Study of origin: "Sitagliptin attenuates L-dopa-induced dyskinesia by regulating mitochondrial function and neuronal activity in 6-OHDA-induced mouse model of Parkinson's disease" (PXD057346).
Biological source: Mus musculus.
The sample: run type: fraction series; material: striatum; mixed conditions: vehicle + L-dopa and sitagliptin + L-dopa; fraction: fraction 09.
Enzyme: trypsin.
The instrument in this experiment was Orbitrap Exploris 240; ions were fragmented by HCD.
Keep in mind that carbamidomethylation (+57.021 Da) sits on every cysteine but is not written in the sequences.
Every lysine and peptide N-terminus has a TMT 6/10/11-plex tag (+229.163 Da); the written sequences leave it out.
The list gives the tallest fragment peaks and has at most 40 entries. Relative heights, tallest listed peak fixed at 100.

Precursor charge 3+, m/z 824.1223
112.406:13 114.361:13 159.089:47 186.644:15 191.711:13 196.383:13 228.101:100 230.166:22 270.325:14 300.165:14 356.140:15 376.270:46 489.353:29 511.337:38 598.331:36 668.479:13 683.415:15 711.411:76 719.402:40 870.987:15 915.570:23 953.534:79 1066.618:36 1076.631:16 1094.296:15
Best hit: N(-17.03)GLTLIELWEGLTVDDIK [outside chance]
Assignments: immonium W 159.089, tag ion 230.166, internal-LW 300.165, y1 376.270, y2 489.353, b4 598.331, a5 683.415, b5 711.411, y4 719.402, b7 953.534, b8 1066.618